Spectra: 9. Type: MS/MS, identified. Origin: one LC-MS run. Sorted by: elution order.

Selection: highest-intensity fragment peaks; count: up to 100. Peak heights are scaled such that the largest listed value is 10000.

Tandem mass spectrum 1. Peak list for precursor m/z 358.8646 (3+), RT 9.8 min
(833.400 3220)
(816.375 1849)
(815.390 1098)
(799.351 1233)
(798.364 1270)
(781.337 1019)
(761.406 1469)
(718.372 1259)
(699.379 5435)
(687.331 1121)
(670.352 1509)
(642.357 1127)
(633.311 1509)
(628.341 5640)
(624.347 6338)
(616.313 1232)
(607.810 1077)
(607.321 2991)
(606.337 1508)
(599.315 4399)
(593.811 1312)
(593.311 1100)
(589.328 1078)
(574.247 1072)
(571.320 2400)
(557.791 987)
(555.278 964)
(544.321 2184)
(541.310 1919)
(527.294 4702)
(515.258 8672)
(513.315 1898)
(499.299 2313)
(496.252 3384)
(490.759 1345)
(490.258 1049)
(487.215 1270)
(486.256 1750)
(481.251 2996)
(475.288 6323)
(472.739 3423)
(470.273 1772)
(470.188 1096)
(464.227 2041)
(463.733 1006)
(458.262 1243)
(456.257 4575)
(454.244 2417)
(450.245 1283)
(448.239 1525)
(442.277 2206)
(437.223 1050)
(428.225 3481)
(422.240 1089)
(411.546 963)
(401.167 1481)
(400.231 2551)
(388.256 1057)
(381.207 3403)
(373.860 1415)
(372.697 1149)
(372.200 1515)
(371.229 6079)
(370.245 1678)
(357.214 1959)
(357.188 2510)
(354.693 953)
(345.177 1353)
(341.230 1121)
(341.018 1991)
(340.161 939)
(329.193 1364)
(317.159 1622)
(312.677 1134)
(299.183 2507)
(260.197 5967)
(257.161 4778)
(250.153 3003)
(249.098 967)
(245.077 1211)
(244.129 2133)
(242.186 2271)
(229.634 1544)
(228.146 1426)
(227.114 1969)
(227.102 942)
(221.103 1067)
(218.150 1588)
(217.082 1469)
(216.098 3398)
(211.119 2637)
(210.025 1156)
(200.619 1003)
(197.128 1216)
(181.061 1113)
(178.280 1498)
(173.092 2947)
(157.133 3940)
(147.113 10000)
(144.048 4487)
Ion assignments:
  147.113 y1
  260.197 y2
  388.256 y3
  475.288 y4
  589.328 y5
  718.372 y6
  833.400 y7
  481.251 y8++
  242.186 b2
  357.214 b3
  486.256 b4
  687.331 b6
  815.390 b7
  370.245 y3-H2O
  371.229 y3-NH3
  458.262 y4-NH3
  229.634 y4-NH3++
  571.320 y5-H2O
  816.375 y7-NH3
  472.739 y8-NH3++
  798.364 b7-NH3
  487.215 internal KDEN
Likeliest peptide: LKDENSQLK, probability 0.99
Intensity explained: 27%
Likely interfering peptide: AARELEHSRYAK/4 at m/z 358.44, with y2 218.150, b3 299.183, b4 428.225, b5 541.310, y5 624.347, b6 670.352, y6 761.406

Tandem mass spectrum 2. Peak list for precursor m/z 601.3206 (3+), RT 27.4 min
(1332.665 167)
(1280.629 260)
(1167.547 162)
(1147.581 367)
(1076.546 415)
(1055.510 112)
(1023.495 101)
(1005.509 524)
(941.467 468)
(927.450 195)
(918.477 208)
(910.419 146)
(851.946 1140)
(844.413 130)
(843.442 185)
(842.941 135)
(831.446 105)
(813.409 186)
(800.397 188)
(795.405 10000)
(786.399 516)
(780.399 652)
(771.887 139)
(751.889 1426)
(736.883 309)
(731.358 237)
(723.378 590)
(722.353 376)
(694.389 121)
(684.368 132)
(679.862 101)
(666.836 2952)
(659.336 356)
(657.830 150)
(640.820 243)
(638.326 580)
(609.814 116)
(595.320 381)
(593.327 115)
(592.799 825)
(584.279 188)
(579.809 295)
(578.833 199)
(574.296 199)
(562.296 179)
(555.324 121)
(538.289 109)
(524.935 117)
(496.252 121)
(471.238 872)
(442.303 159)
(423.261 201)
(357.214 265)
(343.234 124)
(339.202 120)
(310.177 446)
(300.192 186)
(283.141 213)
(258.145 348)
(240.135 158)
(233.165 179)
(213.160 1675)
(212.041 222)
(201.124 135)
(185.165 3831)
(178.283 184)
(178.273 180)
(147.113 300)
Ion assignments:
  147.113 y1
  310.177 y2
  423.261 y3
  538.289 y4
  694.389 y5
  831.446 y6
  918.477 y7
  1005.509 y8
  1076.546 y9
  1147.581 y10
  574.296 y10++
  609.814 y11++
  638.326 y12++
  1332.665 y13
  666.836 y13++
  723.378 y14++
  751.889 y15++
  795.405 y16++
  851.946 y17++
  213.160 b2
  300.192 b3
  357.214 b4
  657.830 y13-H2O++
  786.399 y16-H2O++
  842.941 y17-H2O++
  339.202 b4-H2O
  185.165 a2
  595.320 prec-H2O+++
  201.124 internal LS
  240.135 internal LSG-H2O
  258.145 internal LSG
  843.442 y17-H2O++ isotope
Likeliest peptide: VLSGLGGAAASSHRDIYK, probability 0.90
Intensity explained: 76%
Protein's organism: Homo sapiens
Likely interfering peptide: LFPGQPAAESGK/2 at m/z 601.31, with y7 659.336, y9 844.413, y10 941.467, b11 1055.510

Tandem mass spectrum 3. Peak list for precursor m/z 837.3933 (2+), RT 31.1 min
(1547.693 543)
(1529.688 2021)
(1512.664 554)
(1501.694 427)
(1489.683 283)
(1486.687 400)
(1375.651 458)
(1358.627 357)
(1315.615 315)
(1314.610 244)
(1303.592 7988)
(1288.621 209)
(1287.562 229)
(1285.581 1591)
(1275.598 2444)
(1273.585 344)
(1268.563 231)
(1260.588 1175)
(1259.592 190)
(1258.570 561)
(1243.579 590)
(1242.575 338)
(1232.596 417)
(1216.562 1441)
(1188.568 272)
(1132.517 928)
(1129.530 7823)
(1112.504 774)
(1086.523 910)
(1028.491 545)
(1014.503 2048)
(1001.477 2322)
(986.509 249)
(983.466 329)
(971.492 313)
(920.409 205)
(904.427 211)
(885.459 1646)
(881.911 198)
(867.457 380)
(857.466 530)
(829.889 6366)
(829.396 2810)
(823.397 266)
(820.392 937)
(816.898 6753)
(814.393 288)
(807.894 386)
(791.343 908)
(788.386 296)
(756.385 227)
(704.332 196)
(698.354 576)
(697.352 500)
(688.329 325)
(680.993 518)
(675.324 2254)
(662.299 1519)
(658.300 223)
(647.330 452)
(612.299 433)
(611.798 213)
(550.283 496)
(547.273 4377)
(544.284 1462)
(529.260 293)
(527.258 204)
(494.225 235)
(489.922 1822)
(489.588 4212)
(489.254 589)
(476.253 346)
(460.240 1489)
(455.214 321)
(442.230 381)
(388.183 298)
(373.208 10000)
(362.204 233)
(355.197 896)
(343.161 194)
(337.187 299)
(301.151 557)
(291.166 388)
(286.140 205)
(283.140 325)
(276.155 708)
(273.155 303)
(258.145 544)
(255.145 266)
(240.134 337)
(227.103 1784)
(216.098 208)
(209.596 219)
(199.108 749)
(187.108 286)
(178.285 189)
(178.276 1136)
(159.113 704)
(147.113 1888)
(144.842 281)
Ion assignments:
  147.113 y1
  291.166 y3
  362.204 y4
  550.283 y6
  697.352 y7
  867.457 y9
  1242.575 y12
  187.108 b2
  273.155 y3-H2O
  343.161 b4-H2O
  159.113 a2
Likeliest peptide: SVSSANTC[+57.0215]GIFSTASGK, probability 0.90
Intensity explained: 5%
Protein's organism: Homo sapiens

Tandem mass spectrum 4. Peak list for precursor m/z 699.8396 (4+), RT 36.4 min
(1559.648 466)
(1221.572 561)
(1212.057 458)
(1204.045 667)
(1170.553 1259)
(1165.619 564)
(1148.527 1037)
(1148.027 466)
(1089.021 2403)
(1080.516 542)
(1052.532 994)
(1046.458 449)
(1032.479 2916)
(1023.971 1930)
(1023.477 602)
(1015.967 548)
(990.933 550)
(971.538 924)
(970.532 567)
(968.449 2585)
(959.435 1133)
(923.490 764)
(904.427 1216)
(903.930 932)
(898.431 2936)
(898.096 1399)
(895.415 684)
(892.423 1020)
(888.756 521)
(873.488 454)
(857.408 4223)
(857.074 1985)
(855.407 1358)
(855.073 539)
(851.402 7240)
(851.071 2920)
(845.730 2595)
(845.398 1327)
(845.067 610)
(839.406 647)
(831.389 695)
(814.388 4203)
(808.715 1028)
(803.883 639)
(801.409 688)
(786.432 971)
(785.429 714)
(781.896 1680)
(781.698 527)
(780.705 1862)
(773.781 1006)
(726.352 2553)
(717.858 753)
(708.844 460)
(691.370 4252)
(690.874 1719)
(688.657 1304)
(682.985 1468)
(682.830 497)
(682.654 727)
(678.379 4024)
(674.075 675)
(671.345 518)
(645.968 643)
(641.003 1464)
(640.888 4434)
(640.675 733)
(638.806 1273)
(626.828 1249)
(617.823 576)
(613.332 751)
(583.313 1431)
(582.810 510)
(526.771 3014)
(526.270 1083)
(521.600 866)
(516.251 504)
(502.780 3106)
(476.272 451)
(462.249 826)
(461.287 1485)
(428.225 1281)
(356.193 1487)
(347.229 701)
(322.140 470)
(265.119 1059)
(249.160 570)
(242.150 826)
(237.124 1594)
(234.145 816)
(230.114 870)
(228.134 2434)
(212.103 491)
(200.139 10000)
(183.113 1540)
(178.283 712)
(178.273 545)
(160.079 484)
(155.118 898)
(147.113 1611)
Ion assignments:
  147.113 y1
  461.287 y3
  781.896 y12++
  521.600 y12+++
  839.406 y13++
  903.930 y14++
  968.449 y15++
  645.968 y15+++
  1032.479 y16++
  688.657 y16+++
  1089.021 y17++
  726.352 y17+++
  1170.553 y18++
  780.705 y18+++
  814.388 y19+++
  857.074 y20+++
  228.134 b2
  356.193 b3
  895.415 y14-NH3++
  1023.477 y16-H2O++
  1080.516 y17-NH3++
  1023.971 b17-H2O++
  200.139 a2
  857.408 y20+++ isotope
  904.427 y14++ isotope
Likeliest peptide: NLQTYLQEEDTRMQQADRDWKK, probability 0.99
Intensity explained: 37%

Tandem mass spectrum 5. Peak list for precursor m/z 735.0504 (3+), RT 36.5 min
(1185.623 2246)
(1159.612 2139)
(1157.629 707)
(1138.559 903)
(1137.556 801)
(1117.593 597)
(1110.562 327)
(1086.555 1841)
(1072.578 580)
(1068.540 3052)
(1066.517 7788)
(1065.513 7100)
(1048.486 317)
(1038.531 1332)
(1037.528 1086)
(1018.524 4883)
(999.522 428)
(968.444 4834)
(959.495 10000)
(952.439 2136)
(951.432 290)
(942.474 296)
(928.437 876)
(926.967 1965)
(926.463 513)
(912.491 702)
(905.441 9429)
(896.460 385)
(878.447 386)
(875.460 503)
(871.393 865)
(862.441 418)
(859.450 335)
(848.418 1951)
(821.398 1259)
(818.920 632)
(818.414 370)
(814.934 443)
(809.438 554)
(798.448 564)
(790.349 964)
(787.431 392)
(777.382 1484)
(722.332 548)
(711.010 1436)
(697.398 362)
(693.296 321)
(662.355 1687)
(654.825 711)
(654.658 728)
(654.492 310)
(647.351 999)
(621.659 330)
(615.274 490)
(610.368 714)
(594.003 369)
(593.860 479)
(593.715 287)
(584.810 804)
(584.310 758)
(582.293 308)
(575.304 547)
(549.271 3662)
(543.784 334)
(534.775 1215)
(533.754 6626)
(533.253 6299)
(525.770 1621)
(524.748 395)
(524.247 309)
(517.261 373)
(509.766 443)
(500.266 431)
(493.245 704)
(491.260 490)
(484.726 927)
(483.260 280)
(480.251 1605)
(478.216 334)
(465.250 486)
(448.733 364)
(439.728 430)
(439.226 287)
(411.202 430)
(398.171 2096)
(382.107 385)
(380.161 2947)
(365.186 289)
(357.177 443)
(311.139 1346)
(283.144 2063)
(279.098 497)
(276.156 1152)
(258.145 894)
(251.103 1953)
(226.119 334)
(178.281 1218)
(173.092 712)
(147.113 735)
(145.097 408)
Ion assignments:
  147.113 y1
  365.186 y3
  549.271 y5
  662.355 y6
  777.382 y7
  848.418 y8
  905.441 y9
  1018.524 y10
  509.766 y10++
  1117.593 y11
  173.092 b2
  610.368 b6
  697.398 b7
  798.448 b8
  912.491 b9
  999.522 b10
  500.266 b10++
  1086.555 b11
  543.784 b11++
  1185.623 b12
  491.260 b10-H2O++
  1068.540 b11-H2O
  534.775 b11-H2O++
  584.310 b12-H2O++
  145.097 a2
  1157.629 a12
  357.177 internal LGAD
  584.810 b12-H2O++ isotope
Likeliest peptide: ATPRLASTNSSVLGADLPSSMK, probability 0.99
Intensity explained: 30%
Protein's organism: Homo sapiens

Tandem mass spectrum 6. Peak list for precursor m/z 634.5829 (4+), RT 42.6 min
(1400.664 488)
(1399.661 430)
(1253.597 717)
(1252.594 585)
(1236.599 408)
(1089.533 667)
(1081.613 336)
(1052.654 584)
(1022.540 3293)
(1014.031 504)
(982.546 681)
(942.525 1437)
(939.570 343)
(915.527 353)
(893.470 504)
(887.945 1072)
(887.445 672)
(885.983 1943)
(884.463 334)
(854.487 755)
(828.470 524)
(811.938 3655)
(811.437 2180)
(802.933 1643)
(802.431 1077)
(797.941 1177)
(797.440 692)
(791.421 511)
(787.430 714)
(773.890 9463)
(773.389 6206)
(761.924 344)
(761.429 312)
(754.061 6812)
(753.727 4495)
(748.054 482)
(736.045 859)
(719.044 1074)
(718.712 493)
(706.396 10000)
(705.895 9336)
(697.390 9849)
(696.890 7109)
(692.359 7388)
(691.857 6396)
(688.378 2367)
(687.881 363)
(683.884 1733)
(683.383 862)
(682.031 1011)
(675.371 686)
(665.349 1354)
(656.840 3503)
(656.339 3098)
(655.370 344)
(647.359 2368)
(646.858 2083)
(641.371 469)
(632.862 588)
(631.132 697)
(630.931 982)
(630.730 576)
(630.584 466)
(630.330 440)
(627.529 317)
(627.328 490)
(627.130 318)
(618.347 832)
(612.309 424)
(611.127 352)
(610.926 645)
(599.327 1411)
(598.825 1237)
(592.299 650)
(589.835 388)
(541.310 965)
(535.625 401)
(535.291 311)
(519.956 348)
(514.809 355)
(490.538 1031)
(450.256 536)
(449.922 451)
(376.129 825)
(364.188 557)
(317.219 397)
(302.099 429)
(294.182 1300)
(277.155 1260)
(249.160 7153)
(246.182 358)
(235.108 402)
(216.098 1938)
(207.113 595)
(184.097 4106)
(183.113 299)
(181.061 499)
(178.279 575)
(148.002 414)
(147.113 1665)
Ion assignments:
  147.113 y1
  246.182 y2
  317.219 y3
  787.430 y7
  915.527 y8
  514.809 y9++
  828.470 y14++
  885.983 y15++
  942.525 y16++
  1022.540 y17++
  682.031 y17+++
  753.727 y19+++
  791.421 y20+++
  277.155 b2
  364.188 b3
  1014.031 y17-NH3++
  249.160 a2
  630.330 prec-NH3++++
  630.584 prec-NH3++++ isotope
  754.061 y19+++ isotope
Likeliest peptide: YISQC[+57.0215]IDEIKQELKQDNIAVK, probability 0.99
Intensity explained: 20%

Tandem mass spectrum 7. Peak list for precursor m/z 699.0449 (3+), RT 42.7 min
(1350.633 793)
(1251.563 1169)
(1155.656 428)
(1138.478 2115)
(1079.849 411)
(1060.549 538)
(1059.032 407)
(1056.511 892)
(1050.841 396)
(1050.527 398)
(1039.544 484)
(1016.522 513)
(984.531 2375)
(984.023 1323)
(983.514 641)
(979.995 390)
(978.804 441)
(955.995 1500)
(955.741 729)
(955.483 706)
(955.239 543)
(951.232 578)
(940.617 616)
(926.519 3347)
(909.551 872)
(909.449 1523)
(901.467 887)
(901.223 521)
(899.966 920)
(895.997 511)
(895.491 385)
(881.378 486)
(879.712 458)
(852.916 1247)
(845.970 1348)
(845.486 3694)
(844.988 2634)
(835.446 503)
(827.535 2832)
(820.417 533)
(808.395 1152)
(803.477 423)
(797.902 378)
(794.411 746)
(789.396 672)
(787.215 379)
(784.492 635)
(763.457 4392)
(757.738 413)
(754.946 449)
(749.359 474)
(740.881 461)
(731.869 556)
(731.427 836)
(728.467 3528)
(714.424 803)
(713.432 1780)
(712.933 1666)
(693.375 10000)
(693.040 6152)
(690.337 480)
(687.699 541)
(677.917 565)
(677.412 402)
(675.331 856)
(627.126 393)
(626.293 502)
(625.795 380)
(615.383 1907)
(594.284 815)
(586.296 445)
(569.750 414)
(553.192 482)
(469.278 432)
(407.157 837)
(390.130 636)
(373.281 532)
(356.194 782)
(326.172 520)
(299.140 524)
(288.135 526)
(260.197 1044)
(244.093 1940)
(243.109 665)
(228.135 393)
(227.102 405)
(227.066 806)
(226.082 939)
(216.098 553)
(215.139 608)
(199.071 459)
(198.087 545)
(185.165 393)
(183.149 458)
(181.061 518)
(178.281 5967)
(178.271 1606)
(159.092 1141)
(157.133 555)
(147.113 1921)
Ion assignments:
  147.113 y1
  260.197 y2
  373.281 y3
  615.383 y5
  728.467 y6
  827.535 y7
  940.617 y8
  677.412 y11++
  712.933 y12++
  763.457 y13++
  844.988 y14++
  926.519 y15++
  244.093 b2
  407.157 b3
  740.881 b12++
  797.902 b13++
  754.946 y13-NH3++
  226.082 b2-H2O
  227.066 b2-NH3
  390.130 b3-NH3
  553.192 b4-NH3
  881.378 b7-NH3
  1138.478 b9-NH3
  569.750 b9-NH3++
  1251.563 b10-NH3
  625.795 b10-H2O++
  1350.633 b11-NH3
  675.331 b11-H2O++
  731.869 b12-H2O++
  852.916 b14-H2O++
  216.098 a2
  693.040 prec-H2O+++
  693.375 prec-NH3+++
  228.135 internal LN
  243.109 internal NQ
  356.194 internal LNQ
  469.278 internal LNQL
  626.293 b10-H2O++ isotope
  677.917 y11++ isotope
  713.432 y12++ isotope
  845.486 y14++ isotope
Likeliest peptide: QDYYTARQELVLNQLIK, probability 0.99
Intensity explained: 59%
Protein's organism: Homo sapiens

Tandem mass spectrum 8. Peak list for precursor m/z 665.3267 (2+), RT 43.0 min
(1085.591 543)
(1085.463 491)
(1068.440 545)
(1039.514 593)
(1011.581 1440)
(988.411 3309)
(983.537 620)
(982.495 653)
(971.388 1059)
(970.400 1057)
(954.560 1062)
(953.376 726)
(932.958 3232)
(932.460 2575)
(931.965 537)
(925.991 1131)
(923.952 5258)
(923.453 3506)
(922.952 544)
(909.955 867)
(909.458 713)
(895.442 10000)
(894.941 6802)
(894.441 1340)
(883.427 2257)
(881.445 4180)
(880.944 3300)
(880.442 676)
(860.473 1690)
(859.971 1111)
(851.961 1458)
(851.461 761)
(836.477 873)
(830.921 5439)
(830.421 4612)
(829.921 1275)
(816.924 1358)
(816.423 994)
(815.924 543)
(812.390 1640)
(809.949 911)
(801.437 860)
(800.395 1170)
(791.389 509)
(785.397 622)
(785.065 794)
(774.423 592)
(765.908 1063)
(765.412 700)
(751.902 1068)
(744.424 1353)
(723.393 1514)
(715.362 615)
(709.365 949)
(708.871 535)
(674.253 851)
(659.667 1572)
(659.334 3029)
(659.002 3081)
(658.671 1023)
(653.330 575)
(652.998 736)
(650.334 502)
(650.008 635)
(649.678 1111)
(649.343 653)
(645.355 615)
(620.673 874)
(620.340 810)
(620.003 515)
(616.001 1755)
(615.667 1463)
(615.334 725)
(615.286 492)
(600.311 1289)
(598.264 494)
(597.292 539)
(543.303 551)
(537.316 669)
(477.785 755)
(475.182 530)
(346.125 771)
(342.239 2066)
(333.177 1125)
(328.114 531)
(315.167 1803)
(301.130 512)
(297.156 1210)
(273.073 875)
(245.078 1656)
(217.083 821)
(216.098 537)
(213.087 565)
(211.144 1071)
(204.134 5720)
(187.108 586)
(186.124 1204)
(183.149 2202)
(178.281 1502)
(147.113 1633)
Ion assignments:
  342.239 y3
  715.362 y7
  216.098 b3
  315.167 b4
  615.286 b6
  988.411 b10
  1085.463 b11
  883.427 y8-H2O
  297.156 b4-H2O
  598.264 b6-NH3
  970.400 b10-H2O
  971.388 b10-NH3
  1068.440 b11-NH3
Likeliest peptide: GASVNWNGSDPIL, probability 0.90
Intensity explained: 11%

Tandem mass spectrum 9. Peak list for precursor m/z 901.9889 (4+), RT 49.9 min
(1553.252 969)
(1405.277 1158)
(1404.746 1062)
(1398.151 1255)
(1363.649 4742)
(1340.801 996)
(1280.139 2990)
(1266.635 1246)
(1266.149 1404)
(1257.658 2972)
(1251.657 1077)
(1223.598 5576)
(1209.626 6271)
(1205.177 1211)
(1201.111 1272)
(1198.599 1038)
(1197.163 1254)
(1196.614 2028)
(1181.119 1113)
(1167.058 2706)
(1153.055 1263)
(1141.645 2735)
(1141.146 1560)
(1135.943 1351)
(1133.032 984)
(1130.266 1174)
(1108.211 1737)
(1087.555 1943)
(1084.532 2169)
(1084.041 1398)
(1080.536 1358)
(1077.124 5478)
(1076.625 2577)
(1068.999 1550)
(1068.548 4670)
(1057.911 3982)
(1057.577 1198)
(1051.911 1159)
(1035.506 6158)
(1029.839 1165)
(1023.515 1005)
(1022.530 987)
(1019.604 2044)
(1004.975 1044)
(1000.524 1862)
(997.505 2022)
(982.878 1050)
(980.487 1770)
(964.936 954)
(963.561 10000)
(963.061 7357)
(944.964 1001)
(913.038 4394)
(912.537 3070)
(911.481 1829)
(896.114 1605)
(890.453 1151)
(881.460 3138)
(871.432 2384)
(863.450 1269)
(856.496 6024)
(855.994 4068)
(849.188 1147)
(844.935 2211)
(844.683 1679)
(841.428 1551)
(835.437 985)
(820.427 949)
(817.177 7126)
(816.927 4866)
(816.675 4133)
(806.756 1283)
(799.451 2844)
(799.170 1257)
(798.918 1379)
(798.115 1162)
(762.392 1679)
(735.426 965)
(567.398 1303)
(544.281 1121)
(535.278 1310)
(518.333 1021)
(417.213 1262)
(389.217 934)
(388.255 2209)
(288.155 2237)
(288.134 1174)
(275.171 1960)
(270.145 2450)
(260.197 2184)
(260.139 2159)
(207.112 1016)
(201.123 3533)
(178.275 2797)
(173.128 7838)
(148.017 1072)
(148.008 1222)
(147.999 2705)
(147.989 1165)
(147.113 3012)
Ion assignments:
  147.113 y1
  275.171 y3
  388.255 y4
  1340.801 y12
  735.426 y13++
  799.451 y14++
  855.994 y15++
  912.537 y16++
  963.061 y17++
  1019.604 y18++
  1076.625 y19++
  1141.146 y20++
  1205.177 y21++
  1057.577 y28+++
  201.123 b2
  288.155 b3
  997.505 b9
  1068.548 b10
  1196.614 b11
  270.145 b3-H2O
  417.213 b4-H2O
  980.487 b9-NH3
  173.128 a2
  856.496 y15++ isotope
  913.038 y16++ isotope
  963.561 y17++ isotope
  1057.911 y28+++ isotope
  1077.124 y19++ isotope
  1141.645 y20++ isotope
Likeliest peptide: SLSFPQHSLAQQENLTILQEQSQIQRVILGAK, probability 0.99
Intensity explained: 42%
Protein's organism: Homo sapiens
Likely interfering peptide: LRLALC[+57.0215]SADSVAFPVLTHSTRNGLPDHTDPEDNEIVC[+57.0215]FLK/5 at m/z 902.45, with y2 260.197, b5 567.398, b9 1000.524, y8 1022.530, b10 1087.555, b12 1257.658, y11 1363.649

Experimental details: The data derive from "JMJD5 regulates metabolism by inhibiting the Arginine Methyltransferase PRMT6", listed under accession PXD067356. Species listed for the study: Homo sapiens and Mus musculus. Proteins were subjected to digestion with trypsin. Acquisition details: instrument Orbitrap Fusion Lumos, fragmentation HCD.